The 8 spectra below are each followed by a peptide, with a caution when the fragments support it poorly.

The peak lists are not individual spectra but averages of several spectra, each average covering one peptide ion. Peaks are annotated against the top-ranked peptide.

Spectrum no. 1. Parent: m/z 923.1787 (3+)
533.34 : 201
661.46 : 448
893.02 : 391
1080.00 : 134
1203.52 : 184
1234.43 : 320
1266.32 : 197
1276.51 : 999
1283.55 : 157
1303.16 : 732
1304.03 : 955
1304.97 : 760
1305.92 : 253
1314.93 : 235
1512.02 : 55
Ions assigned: b2 = 533.34
Matches:
- [iTRAQ8plex]-EVEEC[Carbamidomethyl]K[iTRAQ8plex]K[iTRAQ8plex]EYPGAFIR, 60%

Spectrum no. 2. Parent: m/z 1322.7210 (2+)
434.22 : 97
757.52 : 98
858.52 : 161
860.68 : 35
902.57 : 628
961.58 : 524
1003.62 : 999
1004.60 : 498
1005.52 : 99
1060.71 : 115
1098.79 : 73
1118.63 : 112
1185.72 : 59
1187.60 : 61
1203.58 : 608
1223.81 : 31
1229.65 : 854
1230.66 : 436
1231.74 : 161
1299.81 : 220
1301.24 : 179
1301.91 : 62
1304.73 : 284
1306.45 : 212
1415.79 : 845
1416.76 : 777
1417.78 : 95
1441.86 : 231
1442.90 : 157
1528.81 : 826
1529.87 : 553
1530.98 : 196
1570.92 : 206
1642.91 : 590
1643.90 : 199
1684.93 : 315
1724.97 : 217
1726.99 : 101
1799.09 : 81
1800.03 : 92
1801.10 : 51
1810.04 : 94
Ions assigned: y9 = 1003.62, y11 = 1229.65, b10 = 1415.79, b11 = 1528.81, b10 iso1 = 1416.76, y8 = 902.57, b8 = 1203.58, b11 iso1 = 1529.87, b6 = 961.58, y9 iso1 = 1004.60, y11 iso1 = 1230.66, y13 = 1441.86, b9-NH3 = 1299.81, b13-H2O = 1724.97, y14 = 1570.92, y13 iso1 = 1442.90, b1 = 434.22, y16 iso1 = 1800.03, y16 = 1799.09, y10-H2O = 1098.79, b8-H2O = 1185.72
Matches:
- [iTRAQ8plex]-EALNNDIELVLLTTPTTPTER, 90%
Mods: an iTRAQ 8-plex tag on the N-terminus
Order taken from the database: A2-N5, L9-V10, T14-R21

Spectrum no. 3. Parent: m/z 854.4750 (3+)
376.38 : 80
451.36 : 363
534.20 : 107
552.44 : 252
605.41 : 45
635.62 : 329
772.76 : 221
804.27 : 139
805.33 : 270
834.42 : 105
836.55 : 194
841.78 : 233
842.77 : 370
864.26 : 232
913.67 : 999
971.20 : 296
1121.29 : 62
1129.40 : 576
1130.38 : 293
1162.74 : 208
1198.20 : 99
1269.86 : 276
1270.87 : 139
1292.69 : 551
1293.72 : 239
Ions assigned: b14++ = 913.67, b9 = 1292.69, y1 = 451.36, y9++ = 635.62, y9 = 1269.86, y2 = 552.44, b9 iso1 = 1293.72, b13++ = 864.26, y9 iso1 = 1270.87, b1 = 376.38, y3-H2O = 605.41
Matches:
- [iTRAQ8plex]-ATDETPELMPLSHVLATK[iTRAQ8plex], 90%
Mods: an iTRAQ 8-plex tag on the N-terminus and an iTRAQ 8-plex tag on K18
Order taken from the database: T2-M9, P10-H13, L15-A16

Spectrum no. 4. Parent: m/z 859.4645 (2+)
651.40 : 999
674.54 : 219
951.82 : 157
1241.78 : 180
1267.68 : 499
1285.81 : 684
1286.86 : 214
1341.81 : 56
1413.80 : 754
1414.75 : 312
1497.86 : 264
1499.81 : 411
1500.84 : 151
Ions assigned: y3 = 651.40, y9 = 1285.81, b9 = 1267.68, b4 = 674.54, y9 iso1 = 1286.86
Matches:
- [iTRAQ8plex]-QIGAYDDAEK[iTRAQ8plex], 90%
Mods: an iTRAQ 8-plex tag on the N-terminus and an iTRAQ 8-plex tag on K10
Order taken from the database: I2-A4, Y5-D7, A8-E9

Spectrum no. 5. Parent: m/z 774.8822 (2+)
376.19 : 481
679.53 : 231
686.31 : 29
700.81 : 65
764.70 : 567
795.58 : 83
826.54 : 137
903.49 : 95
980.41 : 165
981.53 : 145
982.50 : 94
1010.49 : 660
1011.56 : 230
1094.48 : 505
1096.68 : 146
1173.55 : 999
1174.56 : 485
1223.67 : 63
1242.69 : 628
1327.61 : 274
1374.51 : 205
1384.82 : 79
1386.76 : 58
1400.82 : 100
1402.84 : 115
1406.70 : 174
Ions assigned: y9 = 1173.55, y8 = 1010.49, y9 iso1 = 1174.56, b1 = 376.19, y8 iso1 = 1011.56, b5 = 903.49
Matches:
- [iTRAQ8plex]-AYGFC[Carbamidomethyl]WGVER, 90%
Mods: an iTRAQ 8-plex tag on the N-terminus and carbamidomethylation on C5
Order taken from the database: G3-C5, W6-R10

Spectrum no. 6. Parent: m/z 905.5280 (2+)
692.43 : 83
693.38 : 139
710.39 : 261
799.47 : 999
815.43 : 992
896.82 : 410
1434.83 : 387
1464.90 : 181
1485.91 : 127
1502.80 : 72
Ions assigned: b5 = 799.47, y8 = 815.43, precursor-H2O++ = 896.82, y14 = 1434.83
Matches:
- [iTRAQ8plex]-AGRPIPVPNSGIQIS, 90%
Mods: an iTRAQ 8-plex tag on the N-terminus
Order taken from the database: G2-I5, P6-V7, P8-S15

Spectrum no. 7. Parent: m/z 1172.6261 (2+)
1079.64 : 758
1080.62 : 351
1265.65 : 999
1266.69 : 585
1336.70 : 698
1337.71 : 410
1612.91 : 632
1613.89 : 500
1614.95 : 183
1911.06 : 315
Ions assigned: y13 = 1265.65, b7 = 1079.64, y14 = 1336.70, y16 = 1612.91, y13 iso1 = 1266.69, y16 iso1 = 1613.89, y14 iso1 = 1337.71, b7 iso1 = 1080.62, y19 = 1911.06
Matches:
- [iTRAQ8plex]-EGQIYLASPYTAAASALTGR, 60%

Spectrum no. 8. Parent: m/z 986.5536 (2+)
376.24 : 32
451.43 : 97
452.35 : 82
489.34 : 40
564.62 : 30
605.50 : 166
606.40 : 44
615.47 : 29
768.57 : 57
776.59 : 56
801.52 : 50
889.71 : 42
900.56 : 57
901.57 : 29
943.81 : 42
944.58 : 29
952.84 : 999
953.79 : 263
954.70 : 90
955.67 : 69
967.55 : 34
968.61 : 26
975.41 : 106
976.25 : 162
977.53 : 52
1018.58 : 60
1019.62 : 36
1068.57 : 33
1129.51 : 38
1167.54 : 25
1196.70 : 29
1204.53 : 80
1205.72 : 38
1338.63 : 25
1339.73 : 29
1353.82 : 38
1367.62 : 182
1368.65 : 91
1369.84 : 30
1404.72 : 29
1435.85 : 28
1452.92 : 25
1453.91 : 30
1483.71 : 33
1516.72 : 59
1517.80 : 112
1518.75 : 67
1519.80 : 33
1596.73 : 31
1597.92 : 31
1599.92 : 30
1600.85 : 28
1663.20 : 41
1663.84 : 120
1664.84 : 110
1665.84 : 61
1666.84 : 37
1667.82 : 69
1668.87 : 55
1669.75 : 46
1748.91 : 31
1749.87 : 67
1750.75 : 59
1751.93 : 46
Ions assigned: b9 = 1367.62, y3 = 605.50, y1 = 451.43, b9 iso1 = 1368.65, b7 = 1018.58, y4 = 768.57, b5 = 776.59, y3 iso1 = 606.40, b6 = 889.71, b2 = 489.34, b7 iso1 = 1019.62, b1 = 376.24, y7 = 1196.70
Matches:
- [iTRAQ8plex]-ALGTEIEWYPGK[iTRAQ8plex], 99%
Mods: an iTRAQ 8-plex tag on the N-terminus and an iTRAQ 8-plex tag on K12
Order taken from the database: G3-E5, P10-G11

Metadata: The origin of the sample is Arabidopsis thaliana. MS/MS fragmentation: CID. Fragment masses are of low resolution, good to about 0.5 m/z.